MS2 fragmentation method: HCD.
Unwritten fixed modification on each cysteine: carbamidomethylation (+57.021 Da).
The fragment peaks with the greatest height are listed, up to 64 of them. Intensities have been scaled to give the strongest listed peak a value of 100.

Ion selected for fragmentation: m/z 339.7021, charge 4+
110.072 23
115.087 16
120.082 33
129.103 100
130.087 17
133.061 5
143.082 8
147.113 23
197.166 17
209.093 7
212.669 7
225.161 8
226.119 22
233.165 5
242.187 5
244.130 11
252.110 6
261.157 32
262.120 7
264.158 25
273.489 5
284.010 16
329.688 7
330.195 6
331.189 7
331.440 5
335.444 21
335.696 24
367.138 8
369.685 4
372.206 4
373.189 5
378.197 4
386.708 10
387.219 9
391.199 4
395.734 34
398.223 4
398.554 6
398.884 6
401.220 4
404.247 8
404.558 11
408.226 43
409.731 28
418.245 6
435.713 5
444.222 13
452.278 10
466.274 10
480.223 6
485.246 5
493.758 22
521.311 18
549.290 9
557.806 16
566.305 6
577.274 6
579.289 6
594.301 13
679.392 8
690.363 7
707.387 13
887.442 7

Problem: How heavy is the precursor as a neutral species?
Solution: A neutral mass of 1354.779 Da follows from (m/z − 1.00728) × 4.

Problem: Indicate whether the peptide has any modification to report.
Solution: Negative.

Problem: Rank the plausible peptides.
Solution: KIKVDNHLFNK (99%)

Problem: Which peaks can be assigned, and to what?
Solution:
| m/z | ion |
|---|---|
| 110.07 | imm. H |
| 120.08 | imm. F |
| 129.10 | y1-H2O |
| 130.09 | y1-NH3 |
| 147.11 | y1 |
| 225.16 | b2-NH3 |
| 242.19 | b2 |
| 244.13 | y2-NH3 |
| 252.11 | int(NH) |
| 261.16 | y2 |
| 262.12 | int(FN) |
| 329.69 | y5^2+ |
| 335.44 | parent-NH3^4+ |
| 335.70 | parent-NH3^4+ M+1 |
| 367.14 | int(DNH) |
| 372.21 | y9^3+ |
| 378.20 | y6-NH3^2+ |
| 386.71 | y6^2+ |
| 391.20 | y3-NH3 |
| 398.22 | int(HLF) |
| 408.23 | y3 |
| 409.73 | b7-NH3^2+ |
| 418.25 | b7^2+ |
| 435.71 | y7-NH3^2+ |
| 444.22 | y7^2+ |
| 466.27 | b8-NH3^2+ |
| 480.22 | int(DNHL) |
| 485.25 | y8-NH3^2+ |
| 493.76 | y8^2+ |
| 521.31 | y4 |
| 549.29 | y9-NH3^2+ |
| 557.81 | y9^2+ |
| 887.44 | y7 |

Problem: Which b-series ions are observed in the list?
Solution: b2 and b7.

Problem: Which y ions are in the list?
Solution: y1, y2, y3, y4, y5, y6, y7, y8 and y9.

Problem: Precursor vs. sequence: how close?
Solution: Against the calculated m/z of 339.7003, the error is +5.3 ppm.

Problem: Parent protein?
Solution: Phosphatidylinositol 5-phosphate 4-kinase type-2 alpha (PIP4K2A, P48426), residues 71 to 81; the same sequence is also encoded elsewhere (other genes: 1).